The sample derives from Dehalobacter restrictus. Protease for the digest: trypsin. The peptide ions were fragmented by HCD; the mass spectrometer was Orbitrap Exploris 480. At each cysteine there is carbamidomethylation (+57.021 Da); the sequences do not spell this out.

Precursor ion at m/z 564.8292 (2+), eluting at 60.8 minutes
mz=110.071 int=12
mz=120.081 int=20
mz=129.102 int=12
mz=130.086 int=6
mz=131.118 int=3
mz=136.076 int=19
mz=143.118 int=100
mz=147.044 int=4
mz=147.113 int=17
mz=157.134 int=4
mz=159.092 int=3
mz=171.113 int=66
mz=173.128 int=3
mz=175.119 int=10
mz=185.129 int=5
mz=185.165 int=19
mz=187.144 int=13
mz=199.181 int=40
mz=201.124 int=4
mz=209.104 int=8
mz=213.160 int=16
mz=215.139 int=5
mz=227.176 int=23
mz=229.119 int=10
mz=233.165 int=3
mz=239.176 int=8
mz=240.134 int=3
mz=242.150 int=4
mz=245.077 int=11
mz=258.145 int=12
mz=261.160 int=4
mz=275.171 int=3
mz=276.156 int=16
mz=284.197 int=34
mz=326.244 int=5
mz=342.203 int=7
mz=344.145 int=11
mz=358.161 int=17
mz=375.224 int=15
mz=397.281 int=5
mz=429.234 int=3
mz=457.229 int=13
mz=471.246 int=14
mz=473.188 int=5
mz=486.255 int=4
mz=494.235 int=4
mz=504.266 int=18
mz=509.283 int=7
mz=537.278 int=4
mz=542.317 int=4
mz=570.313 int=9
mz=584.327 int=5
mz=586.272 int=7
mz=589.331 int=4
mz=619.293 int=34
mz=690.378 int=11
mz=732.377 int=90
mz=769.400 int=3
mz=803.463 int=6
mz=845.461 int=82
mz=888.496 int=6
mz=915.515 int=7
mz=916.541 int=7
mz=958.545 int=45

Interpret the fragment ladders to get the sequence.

The precursor sits at m/z 564.8292 with charge 2+, so the neutral mass is 1127.644 Da.

y series, C-terminal residue first, counted from water plus a proton (19.018):
y1 147.113: +128.095 = K
y2 276.156: +129.043 = E
y3 375.224: +99.068 = V
y4 504.266: +129.042 = E
y5 619.293: +115.027 = D
y6 732.377: +113.084 = L/I
y7 845.461: +113.084 = L/I
y8 958.545: +113.084 = L/I
Subtract the last y ion from the whole peptide (MH+): 170.11 = a gap (could be A + V, or G + L/I, in either order)

b ladder from the N-terminus, baseline proton = 1.007:
b2 171.113: +170.106 = a gap (could be A + V, or G + L/I, in either order)
b3 284.197: +113.084 = L/I
b4 397.281: +113.084 = L/I

Combined: {170.106}LLLDEVEK. These steps give only the mass of each gap. Mass does not tell L from I, so L stands for either.

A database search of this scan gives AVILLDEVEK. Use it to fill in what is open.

- AV: calculated 170.106, observed 170.106
Calculated mass 1127.644 Da; observed 1127.644 Da.

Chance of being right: 99%
Fragment annotation:
  147.113 y1
  276.156 y2
  375.224 y3
  504.266 y4
  619.293 y5
  732.377 y6
  845.461 y7
  958.545 y8
  171.113 b2
  284.197 b3
  397.281 b4
  129.102 y1-H2O
  130.086 y1-NH3
  258.145 y2-H2O
  486.255 y4-H2O
  143.118 a2
  185.165 int. VI-CO
  199.181 int. IL-CO
  201.124 int. LD-CO
  213.160 int. VI
  227.176 int. IL
  229.119 int. LD
  245.077 int. DE
  326.244 int. VIL
  342.203 int. LLD
  344.145 int. DEV
  358.161 int. LDE
  457.229 int. LDEV
  471.246 int. LLDE
  473.188 int. DEVE